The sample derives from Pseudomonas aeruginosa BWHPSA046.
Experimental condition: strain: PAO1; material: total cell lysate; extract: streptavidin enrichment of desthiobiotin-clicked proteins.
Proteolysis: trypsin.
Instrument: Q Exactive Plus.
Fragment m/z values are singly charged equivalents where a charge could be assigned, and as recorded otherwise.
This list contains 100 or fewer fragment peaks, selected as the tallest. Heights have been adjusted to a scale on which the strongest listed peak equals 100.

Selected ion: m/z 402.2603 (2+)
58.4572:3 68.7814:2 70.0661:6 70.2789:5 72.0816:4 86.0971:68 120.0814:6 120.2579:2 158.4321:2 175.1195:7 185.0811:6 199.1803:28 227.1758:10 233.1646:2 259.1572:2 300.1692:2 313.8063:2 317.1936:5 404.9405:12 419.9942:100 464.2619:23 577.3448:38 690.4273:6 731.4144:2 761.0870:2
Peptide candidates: {"LLIFAAR": "85%", "ILLFAAR": "10%"}
The sequence fits with Ile and with Leu.
Mods: none
Precursor error: -0.6 ppm
Intensity explained: 56%
Cleavages seen: 5 of 6
Protein: Denitrification regulatory protein NirQ (nirQ, Q51481)
Organism: Pseudomonas aeruginosa
Order not shown by the fragments: none
Fragment ions (top candidate): 175.1195 y1, 317.1936 y3, 464.2619 y4, 577.3448 y5, 690.4273 y6, 227.1758 b2, 300.1692 y3-NH3, 199.1803 a2, 86.0971 L/I immonium, 120.0814 F immonium